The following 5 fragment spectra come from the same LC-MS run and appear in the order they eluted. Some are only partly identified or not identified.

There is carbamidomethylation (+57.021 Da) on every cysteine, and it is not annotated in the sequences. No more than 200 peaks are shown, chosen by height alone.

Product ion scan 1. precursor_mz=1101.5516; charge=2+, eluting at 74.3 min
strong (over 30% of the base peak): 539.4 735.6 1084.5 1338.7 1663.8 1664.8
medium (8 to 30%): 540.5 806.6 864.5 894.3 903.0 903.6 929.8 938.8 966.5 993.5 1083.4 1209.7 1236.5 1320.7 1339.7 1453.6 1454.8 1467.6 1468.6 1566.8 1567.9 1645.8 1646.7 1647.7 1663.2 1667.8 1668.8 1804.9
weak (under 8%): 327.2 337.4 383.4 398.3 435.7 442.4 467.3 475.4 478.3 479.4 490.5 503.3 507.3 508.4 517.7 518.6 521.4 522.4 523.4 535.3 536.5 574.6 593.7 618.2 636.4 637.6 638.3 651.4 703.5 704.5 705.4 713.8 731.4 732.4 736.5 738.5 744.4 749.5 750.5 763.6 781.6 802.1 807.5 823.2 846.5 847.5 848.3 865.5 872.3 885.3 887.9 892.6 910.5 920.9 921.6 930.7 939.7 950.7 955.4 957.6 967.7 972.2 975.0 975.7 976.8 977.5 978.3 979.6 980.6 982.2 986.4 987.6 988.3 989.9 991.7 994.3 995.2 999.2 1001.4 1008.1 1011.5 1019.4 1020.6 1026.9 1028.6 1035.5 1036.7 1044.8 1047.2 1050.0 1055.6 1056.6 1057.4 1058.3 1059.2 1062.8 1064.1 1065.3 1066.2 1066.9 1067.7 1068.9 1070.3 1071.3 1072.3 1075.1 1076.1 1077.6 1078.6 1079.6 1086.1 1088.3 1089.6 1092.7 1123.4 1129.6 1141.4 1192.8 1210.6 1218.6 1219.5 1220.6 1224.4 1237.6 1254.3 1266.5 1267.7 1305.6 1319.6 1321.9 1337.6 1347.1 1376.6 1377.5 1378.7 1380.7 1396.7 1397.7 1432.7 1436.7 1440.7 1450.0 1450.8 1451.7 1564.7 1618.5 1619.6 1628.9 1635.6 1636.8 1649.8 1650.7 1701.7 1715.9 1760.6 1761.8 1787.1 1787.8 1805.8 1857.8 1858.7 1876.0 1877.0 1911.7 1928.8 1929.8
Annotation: 539.4: y5, 735.6: y7, 806.6: y8, 966.5: y9, 1209.7: y11, 1338.7: y12, 1453.6: y13, 1566.8: y14, 1667.8: y15, 1804.9: y16, 903.0: y16 2+, 1876.0: y17, 938.8: y17 2+, 995.2: y18 2+, 535.3: b5, 636.4: b6, 749.5: b7, 864.5: b8, 993.5: b9, 1236.5: b11, 1396.7: b12, 1467.6: b13, 1663.8: b15, 1928.8: b18, 521.4: y5-H2O, 1077.6: y10-H2O, 1320.7: y12-H2O, 1649.8: y15-H2O, 731.4: b7-H2O, 846.5: b8-H2O, 1219.5: b11-NH3, 1450.8: b13-NH3, 1645.8: b15-H2O, 1646.7: b15-NH3, 929.8: y17-H2O 2+ or b17 2+, 1092.7: p-H2O 2+, 536.5: b5 13C, 540.5: y5 13C, 637.6: b6 13C, 736.5: y7 13C, 750.5: b7 13C, 807.5: y8 13C, 865.5: b8 13C, 967.7: y9 13C, 1210.6: y11 13C, 1220.6: b11-NH3 13C, 1237.6: b11 13C, 1321.9: y12-H2O 13C, 1339.7: y12 13C, 1397.7: b12 13C, 1451.7: b13-NH3 13C, 1454.8: y13 13C, 1468.6: b13 13C, 1567.9: y14 13C, 1647.7: b15-NH3 13C, 1650.7: y15-H2O 13C, 1664.8: b15 13C, 1668.8: y15 13C, 1805.8: y16 13C, 1877.0: y17 13C, 1929.8: b18 13C
Match: NVIAHTLDENECAPVPPAVR
Match confidence: 0.99
Precursor mass error: -0.6 ppm; Backbone bonds with an ion: 13 of 19; Source protein: Succinate dehydrogenase [ubiquinone] flavoprotein subunit 2, mitochondrial (YJL045W, P47052)

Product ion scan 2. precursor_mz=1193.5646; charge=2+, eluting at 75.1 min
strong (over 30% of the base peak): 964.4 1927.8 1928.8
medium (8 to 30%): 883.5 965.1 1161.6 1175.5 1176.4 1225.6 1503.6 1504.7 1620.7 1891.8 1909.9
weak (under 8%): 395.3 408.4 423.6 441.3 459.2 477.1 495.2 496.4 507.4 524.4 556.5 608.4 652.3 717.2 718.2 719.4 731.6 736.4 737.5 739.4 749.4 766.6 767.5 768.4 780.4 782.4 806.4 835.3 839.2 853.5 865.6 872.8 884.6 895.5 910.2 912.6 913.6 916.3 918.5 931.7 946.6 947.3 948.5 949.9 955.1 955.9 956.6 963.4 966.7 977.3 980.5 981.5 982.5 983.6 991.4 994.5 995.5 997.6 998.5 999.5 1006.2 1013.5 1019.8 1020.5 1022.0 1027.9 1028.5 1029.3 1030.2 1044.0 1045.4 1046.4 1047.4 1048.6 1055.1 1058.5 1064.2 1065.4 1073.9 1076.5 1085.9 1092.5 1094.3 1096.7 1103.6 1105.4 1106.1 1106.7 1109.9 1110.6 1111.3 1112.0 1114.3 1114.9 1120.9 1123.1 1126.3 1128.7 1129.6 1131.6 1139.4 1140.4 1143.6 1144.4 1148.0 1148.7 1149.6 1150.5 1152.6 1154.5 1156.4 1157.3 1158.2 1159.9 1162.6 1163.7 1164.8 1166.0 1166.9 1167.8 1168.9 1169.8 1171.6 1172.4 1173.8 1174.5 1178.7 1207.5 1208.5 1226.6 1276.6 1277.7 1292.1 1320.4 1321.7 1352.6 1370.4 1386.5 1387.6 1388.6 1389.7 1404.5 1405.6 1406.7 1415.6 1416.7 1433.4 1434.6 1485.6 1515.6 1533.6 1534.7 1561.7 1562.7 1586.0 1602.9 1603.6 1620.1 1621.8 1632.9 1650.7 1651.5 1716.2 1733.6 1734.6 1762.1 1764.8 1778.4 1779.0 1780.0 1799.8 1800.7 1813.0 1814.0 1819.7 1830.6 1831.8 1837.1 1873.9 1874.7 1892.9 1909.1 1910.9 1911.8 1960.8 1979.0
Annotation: 495.2: y4, 608.4: y5, 736.4: y6, 883.5: y7, 998.5: y8, 1161.6: y9, 1276.6: y10, 1404.5: y11, 1533.6: y12, 767.5: y12 2+, 1620.7: y13, 1733.6: y14, 1927.8: y16, 964.4: y16 2+, 1028.5: y17 2+, 1064.2: y18 2+, 459.2: b5, 766.6: b8, 982.5: b10, 1110.6: b11, 1225.6: b12, 1388.6: b13, 1503.6: b14, 1779.0: b16, 1891.8: b17, 1387.6: y11-NH3, 1909.9: y16-H2O, 1485.6: b14-H2O, 737.5: y6 13C, 884.6: y7 13C, 983.6: b10 13C, 999.5: y8 13C, 1162.6: y9 13C, 1226.6: b12 13C, 1277.7: y10 13C, 1389.7: b13 13C, 1405.6: y11 13C, 1504.7: b14 13C, 1534.7: y12 13C, 1621.8: y13 13C, 1734.6: y14 13C, 1780.0: b16 13C, 1892.9: b17 13C, 1928.8: y16 13C
Match: ASTAKPPISEQDYDFQISCTK
Match confidence: 0.99
Precursor mass error: -0.5 ppm; Backbone bonds with an ion: 14 of 20; Source protein: Probable dolichyl-phosphate-mannose--protein mannosyltransferase 7 (PMT7, Q06644)

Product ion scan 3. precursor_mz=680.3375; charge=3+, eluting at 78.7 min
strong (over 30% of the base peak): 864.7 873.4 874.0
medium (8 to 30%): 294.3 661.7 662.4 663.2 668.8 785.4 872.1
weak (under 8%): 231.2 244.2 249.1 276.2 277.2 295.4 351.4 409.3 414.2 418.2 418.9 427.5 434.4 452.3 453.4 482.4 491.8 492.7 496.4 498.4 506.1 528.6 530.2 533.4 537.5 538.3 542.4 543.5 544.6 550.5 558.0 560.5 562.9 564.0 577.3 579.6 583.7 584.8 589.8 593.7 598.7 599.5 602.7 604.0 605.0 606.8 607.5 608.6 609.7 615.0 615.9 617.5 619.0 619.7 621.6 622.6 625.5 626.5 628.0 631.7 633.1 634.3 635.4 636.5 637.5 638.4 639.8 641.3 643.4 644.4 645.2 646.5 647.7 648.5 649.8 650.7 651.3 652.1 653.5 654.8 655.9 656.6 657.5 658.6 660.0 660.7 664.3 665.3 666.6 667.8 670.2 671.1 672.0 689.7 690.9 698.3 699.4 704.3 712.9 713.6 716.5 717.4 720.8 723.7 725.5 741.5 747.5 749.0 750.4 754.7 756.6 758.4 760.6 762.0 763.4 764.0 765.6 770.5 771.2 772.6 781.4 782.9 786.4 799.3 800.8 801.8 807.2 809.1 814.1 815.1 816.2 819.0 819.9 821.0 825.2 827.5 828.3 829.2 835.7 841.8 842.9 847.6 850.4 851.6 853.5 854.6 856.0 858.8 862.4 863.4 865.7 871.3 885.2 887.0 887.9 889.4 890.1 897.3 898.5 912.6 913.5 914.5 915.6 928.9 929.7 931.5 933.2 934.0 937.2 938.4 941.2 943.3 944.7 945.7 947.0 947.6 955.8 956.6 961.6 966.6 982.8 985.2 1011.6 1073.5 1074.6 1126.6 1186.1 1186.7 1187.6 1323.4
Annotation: -
Match: no confident match

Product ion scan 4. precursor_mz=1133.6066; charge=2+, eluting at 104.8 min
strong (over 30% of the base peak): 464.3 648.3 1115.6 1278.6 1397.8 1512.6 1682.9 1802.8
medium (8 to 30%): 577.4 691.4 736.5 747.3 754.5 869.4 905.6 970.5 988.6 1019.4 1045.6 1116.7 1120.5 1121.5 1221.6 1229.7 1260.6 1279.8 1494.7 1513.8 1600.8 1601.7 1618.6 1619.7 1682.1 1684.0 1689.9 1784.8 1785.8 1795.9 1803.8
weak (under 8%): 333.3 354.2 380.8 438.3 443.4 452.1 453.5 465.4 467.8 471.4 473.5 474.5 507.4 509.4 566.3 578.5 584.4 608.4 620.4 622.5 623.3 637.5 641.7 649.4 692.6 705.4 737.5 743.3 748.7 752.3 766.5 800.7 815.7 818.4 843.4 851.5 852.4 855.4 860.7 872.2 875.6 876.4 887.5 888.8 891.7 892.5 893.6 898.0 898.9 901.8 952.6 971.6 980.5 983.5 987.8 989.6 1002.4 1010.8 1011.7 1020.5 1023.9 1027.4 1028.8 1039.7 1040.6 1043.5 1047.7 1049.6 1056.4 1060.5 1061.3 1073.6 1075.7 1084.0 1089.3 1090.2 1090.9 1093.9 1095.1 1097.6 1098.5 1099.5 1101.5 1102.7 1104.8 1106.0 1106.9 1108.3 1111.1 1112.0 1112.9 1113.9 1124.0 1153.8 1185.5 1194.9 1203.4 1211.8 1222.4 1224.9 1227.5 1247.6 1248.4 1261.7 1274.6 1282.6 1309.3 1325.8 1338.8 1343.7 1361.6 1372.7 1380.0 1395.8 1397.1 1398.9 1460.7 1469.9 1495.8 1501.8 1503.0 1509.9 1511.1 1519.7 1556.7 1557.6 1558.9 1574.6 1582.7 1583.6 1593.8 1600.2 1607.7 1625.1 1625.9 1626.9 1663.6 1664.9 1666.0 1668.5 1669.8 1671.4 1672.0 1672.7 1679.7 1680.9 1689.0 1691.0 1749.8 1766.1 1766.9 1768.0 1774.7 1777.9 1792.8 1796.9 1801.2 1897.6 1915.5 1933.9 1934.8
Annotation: -
Match: not identified

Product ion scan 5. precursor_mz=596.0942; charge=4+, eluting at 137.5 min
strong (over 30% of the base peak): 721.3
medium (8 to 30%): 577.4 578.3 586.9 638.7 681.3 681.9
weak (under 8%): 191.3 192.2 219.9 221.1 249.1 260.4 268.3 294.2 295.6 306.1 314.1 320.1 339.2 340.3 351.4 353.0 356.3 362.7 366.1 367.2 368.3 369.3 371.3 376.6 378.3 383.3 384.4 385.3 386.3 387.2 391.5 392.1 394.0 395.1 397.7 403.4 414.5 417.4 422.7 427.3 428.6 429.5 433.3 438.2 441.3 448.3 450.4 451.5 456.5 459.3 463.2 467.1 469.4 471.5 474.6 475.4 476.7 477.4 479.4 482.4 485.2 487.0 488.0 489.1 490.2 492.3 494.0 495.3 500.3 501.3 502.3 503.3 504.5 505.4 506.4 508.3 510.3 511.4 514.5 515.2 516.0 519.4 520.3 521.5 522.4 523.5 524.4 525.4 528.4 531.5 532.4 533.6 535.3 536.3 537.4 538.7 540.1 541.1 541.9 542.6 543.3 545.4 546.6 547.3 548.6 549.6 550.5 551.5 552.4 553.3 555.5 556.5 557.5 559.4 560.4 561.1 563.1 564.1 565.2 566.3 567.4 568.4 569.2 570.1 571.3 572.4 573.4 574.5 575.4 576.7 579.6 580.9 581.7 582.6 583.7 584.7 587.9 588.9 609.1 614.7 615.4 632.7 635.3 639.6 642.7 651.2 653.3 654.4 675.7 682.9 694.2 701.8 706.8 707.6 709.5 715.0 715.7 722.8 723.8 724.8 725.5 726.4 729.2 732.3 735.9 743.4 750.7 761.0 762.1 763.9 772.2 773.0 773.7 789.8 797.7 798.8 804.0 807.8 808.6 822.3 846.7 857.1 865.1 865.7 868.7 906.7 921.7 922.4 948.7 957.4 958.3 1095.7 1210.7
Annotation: -
Match: unidentified

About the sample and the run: The sample analysed here came from Saccharomyces cerevisiae. The study seeks yeast proteins whose older copies are preferentially retained by mother cells at division, which may contribute to replicative aging. Virgin G1 cells were grown through one synchronized cycle while newly synthesized proteins were labelled with stable-isotope amino acids; mother and daughter cells were then separated and their proteomes analysed in three datasets, each fractionated. Experimental condition: run type: fraction series; material: daughter cells; time: one synchronized cell cycle from virgin G1 cells; fraction: 6. Proteins were digested with trypsin. Which instrument? LTQ Orbitrap. Fragments were measured at unit resolution, so match them within 0.5 m/z.